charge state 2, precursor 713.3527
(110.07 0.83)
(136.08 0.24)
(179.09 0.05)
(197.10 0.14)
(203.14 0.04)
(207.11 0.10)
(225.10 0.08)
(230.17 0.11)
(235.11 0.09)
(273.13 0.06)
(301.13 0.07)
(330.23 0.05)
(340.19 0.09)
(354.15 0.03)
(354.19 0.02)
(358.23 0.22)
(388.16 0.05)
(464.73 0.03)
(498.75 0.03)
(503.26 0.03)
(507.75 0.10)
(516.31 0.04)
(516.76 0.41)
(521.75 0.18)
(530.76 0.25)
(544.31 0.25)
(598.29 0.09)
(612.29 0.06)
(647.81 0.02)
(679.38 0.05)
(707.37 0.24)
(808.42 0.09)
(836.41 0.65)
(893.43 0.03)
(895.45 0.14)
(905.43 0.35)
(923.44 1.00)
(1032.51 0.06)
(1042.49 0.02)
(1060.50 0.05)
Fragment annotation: 203.14 y2, 503.26 y4, 358.23 b1, 544.31 b2, 707.37 b3, 836.41 b4, 923.44 b5, 1060.50 b6, 530.76 b6^2, 612.29 b7^2, 647.81 b8^2, 905.43 b5-18, 1042.49 b6-18, 521.75 b6-18^2, 330.23 a1, 516.31 a2, 679.38 a3, 808.42 a4, 895.45 a5, 1032.51 a6, 197.10 SH-28 internal, 207.11 YA-28 internal, 225.10 SH internal, 235.11 YA internal, 273.13 HY-28 internal, 301.13 HY internal, 388.16 SHY internal, 110.07 immonium H, 136.08 immonium Y, 230.17 tag ion
Putative peptide: [+229.1629]-QWYESHYAL (very high)
Molecular formula: C65[13C]4H93N14[15N]O18
Precursor error: -1.3 ppm
Bond coverage: 8 of 8
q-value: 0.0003
Precursor neutral mass: 1424.691 Da
Termini: one end was not made by the enzyme
Residues the ladder does not order: none

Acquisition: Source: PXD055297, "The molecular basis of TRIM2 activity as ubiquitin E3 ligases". Species listed for the study: Homo sapiens and Mus musculus. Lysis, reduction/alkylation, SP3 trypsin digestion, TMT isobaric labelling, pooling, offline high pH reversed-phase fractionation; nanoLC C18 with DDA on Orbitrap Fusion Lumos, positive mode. Sample conditions: method: TMT isobaric labelling, high pH reversed-phase fractionation, nanoLC-MS/MS DDA; fraction: fraction 10. The digest was prepared with trypsin. The peptide ions were fragmented by HCD.